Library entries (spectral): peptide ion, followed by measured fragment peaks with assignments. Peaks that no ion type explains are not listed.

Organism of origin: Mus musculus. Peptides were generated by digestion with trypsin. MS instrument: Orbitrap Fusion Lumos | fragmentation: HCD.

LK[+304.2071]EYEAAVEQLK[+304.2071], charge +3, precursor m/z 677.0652
mz:102.055 int:0.06 <imm. E>
mz:136.076 int:0.21 <imm. Y>
mz:229.118 int:0.05 <int VE>
mz:240.098 int:0.06 <int EQ-18>
mz:258.108 int:0.05 <int EQ>
mz:265.118 int:0.07 <int EY-28>
mz:272.124 int:0.04 <int EAA>
mz:275.103 int:0.04 <int EY-18>
mz:293.114 int:0.13 <int EY>
mz:305.215 int:0.21 <cleaved tag>
mz:338.223 int:0.06 <b3^2+>
mz:364.152 int:0.08 <int YEA>
mz:435.191 int:0.06 <int YEAA>
mz:451.320 int:1.00 <y1>
mz:519.794 int:0.05 <b6^2+>
mz:546.395 int:0.14 <b2>
mz:555.312 int:0.07 <b7^2+>
mz:562.353 int:0.14 <int K[+304.2071]E>
mz:564.405 int:0.37 <y2>
mz:674.449 int:0.06 <y3-18>
mz:675.437 int:0.32 <b3>
mz:692.463 int:0.21 <y3>
mz:803.496 int:0.10 <y4-18>
mz:821.507 int:0.33 <y4>
mz:838.500 int:0.06 <b4>
mz:854.456 int:0.05 <int K[+304.2071]EYE>
mz:903.546 int:0.07 <y5-17>
mz:920.573 int:0.10 <y5>
mz:967.546 int:0.08 <b5>
mz:991.610 int:0.06 <y6>
mz:1038.581 int:0.07 <b6>
mz:1109.621 int:0.13 <b7>
mz:1208.697 int:0.04 <b8>
Estimated confidence: 99%